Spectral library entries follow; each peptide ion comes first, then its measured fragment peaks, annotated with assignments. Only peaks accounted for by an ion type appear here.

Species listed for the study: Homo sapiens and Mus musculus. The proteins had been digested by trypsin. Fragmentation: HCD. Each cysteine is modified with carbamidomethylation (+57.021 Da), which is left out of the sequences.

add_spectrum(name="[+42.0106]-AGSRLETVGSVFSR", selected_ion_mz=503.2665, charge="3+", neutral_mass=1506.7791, productMz=np.array([114.05, 120.08, 145.06, 159.11, 169.10, 173.13, 175.12, 187.11, 201.12, 254.65, 262.15, 317.67, 392.19, 409.22, 414.21, 508.29, 595.32, 628.34, 634.33, 635.31, 652.34, 656.34, 669.36, 688.87, 697.87, 729.39, 733.40, 739.37, 740.36, 751.41, 757.39, 828.46, 852.45, 856.46, 913.48, 982.50]), y=np.array([294, 278, 65, 85, 58, 189, 253, 75, 86, 55, 91, 54, 92, 472, 62, 139, 230, 73, 296, 81, 1000, 403, 64, 309, 366, 155, 71, 442, 95, 107, 616, 119, 72, 143, 96, 116]), annotation=["b(1)", "immonium F", "internal GS", "internal SV-CO", "internal SV-H2O", "internal TV-CO", "y(1)", "internal SV", "internal TV", "y(4)^2+", "y(2)", "y(6)-H2O^2+", "y(3)-NH3", "y(3)", "b(4)", "y(4)", "y(5)", "a(6)", "y(6)-H2O", "y(6)-NH3", "y(6)", "b(6)", "y(12)^2+", "y(13)-H2O^2+", "y(13)^2+", "a(7)", "y(7)-H2O", "b(7)-H2O", "b(7)-NH3", "y(7)", "b(7)", "a(8)", "y(8)", "b(8)", "b(9)", "b(10)-H2O"])
Reliability: 99%

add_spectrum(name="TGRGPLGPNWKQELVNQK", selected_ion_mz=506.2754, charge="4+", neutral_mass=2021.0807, productMz=np.array([127.09, 129.10, 130.09, 147.11, 155.08, 159.09, 212.10, 226.12, 235.13, 258.14, 282.67, 311.17, 315.18, 372.19, 389.21, 461.92, 488.28, 554.34, 582.34, 586.82, 601.37, 635.33, 639.36, 643.85, 683.86, 692.37, 711.37, 720.88, 730.41, 841.43, 850.45, 858.47, 986.56]), y=np.array([219, 792, 205, 480, 149, 202, 205, 164, 150, 196, 178, 383, 188, 279, 450, 404, 450, 266, 401, 143, 234, 207, 1000, 317, 142, 312, 188, 499, 226, 221, 116, 288, 178]), annotation=["internal GP-CO", "y(1)-H2O", "y(1)-NH3", "y(1)", "internal GP", "immonium W", "internal PN", "b(5)-H2O^2+", "b(5)^2+", "y(2)-NH3", "b(6)-H2O^2+", "b(7)-H2O^2+", "b(3)", "b(4)", "y(3)", "y(11)^3+", "y(4)", "a(6)", "b(6)", "y(9)^2+", "y(5)", "y(10)-NH3^2+", "b(7)", "y(10)^2+", "y(11)-NH3^2+", "y(11)^2+", "b(13)^2+", "y(12)^2+", "y(6)", "y(7)-NH3", "b(9)", "y(7)", "y(8)"])
Reliability: 99%

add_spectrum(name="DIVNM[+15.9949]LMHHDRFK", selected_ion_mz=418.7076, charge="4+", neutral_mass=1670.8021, productMz=np.array([110.07, 120.08, 129.10, 130.09, 147.11, 186.12, 201.12, 214.12, 229.12, 261.13, 262.09, 269.11, 351.69, 375.17, 433.25, 485.74, 542.28, 542.78, 565.31, 583.80, 615.80, 640.82, 664.30, 672.82, 702.37, 839.43]), y=np.array([122, 219, 100, 84, 115, 35, 1000, 40, 105, 187, 57, 32, 50, 44, 77, 89, 52, 53, 62, 84, 67, 134, 84, 161, 120, 119]), annotation=["immonium H", "immonium F", "y(1)-H2O", "y(1)-NH3", "y(1)", "internal VN-CO", "a(2)", "internal VN", "b(2)", "internal M[+15.9949]L", "internal NM[+15.9949]", "internal MH", "y(5)^2+", "internal NM[+15.9949]L", "y(3)-NH3", "y(7)^2+", "y(8)^2+", "y(8)^2+ 13C", "y(4)", "y(9)-CH4SO^2+", "y(9)^2+", "y(10)-CH4SO^2+", "y(10)-NH3^2+", "y(10)^2+", "y(5)", "y(6)"])
Reliability: 99%

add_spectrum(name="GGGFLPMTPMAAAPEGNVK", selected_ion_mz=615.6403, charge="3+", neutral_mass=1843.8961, productMz=np.array([120.08, 129.10, 130.09, 147.11, 172.07, 291.14, 319.14, 322.17, 330.15, 398.17, 404.23, 417.25, 432.22, 497.24, 542.78, 546.29, 629.28, 643.34, 761.37, 785.41, 856.45, 987.49, 1060.50, 1084.55]), y=np.array([937, 210, 94, 195, 78, 316, 218, 400, 212, 118, 278, 128, 121, 120, 95, 120, 82, 1000, 82, 253, 275, 93, 88, 378]), annotation=["immonium F", "y(1)-H2O", "y(1)-NH3", "y(1)", "b(3)", "a(4)", "b(4)", "y(6)^2+", "internal PMT", "internal PEGN", "a(5)", "y(4)", "b(5)", "internal PEGNV", "y(11)^2+", "y(5)", "internal PMTPMA", "y(6)", "b(8)", "y(8)", "y(9)", "y(10)", "b(11)", "y(11)"])
Reliability: 99%

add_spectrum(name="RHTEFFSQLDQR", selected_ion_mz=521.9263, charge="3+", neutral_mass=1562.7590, productMz=np.array([110.07, 112.09, 120.08, 175.12, 216.10, 235.11, 262.63, 303.18, 336.17, 418.20, 444.21, 524.26, 531.28, 642.32, 643.33, 659.34, 671.32, 746.38, 790.40, 818.40, 887.42, 893.45, 1033.47]), y=np.array([194, 72, 1000, 188, 88, 72, 149, 572, 172, 101, 93, 362, 278, 98, 133, 150, 453, 397, 92, 140, 100, 143, 60]), annotation=["immonium H", "immonium R-NH3", "immonium F", "y(1)", "internal SQ", "internal FS", "b(4)^2+", "y(2)", "b(5)^2+", "y(3)", "b(7)-H2O^2+", "b(4)", "y(4)", "y(5)-NH3", "a(5)", "y(5)", "b(5)", "y(6)", "a(6)", "b(6)", "b(7)-H2O", "y(7)", "b(8)"])
Reliability: 99%